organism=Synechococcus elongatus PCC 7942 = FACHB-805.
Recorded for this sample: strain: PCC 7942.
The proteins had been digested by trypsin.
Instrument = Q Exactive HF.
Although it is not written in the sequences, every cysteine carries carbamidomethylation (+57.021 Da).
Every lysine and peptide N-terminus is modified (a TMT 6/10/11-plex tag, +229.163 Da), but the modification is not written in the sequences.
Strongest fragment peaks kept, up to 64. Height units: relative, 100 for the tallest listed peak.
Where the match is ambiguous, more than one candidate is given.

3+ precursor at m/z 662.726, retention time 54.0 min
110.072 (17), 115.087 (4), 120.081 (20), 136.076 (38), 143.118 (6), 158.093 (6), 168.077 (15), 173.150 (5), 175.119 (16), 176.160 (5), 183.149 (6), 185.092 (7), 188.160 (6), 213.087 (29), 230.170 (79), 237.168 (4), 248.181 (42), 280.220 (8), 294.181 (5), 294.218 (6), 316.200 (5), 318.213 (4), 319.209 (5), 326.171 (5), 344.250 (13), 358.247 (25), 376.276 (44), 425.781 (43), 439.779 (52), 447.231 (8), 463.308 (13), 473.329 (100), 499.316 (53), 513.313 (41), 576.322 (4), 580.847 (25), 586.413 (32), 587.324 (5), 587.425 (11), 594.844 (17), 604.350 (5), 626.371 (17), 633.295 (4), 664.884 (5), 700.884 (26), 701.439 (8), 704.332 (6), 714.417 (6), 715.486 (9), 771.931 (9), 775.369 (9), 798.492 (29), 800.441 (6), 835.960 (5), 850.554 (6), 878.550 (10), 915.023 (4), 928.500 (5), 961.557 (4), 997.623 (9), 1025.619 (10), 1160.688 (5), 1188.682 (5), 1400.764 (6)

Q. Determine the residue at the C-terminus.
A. Lysine (K)

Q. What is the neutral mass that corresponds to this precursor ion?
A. The neutral mass is 1985.156 Da, from (m/z − 1.00728) × 3.

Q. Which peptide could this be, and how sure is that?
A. KQYFYPDLPK
Match probability: 99%
Lower-ranked matches: nothing close

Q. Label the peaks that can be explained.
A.
  120.081 Imm-F
  136.076 Imm-Y
  185.092 int PD-CO
  213.087 int PD
  230.170 tag ion
  237.168 y2(2+)
  294.218 b1(2+)
  326.171 int PDL
  358.247 b2(2+)
  376.276 y1
  439.779 b3(2+)
  473.329 y2
  513.313 b4(2+)
  586.413 y3
  587.425 b1
  594.844 b5(2+)
  700.884 b7(2+)
  701.439 y4
  715.486 b2
  798.492 y5
  850.554 a3
  878.550 b3
  961.557 y6
  997.623 a4
  1025.619 b4
  1160.688 a5
  1188.682 b5
  1400.764 b7

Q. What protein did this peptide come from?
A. Aspartyl/glutamyl-tRNA(Asn/Gln) amidotransferase subunit B (gatB, Q31S19), residues 87 to 96; it is shared, with other genes numbering 1.

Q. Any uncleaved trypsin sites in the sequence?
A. 1 found, after K1.

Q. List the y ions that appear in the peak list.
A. y1, y2, y3, y4, y5 and y6.

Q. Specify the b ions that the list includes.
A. b1, b2, b3, b4, b5 and b7.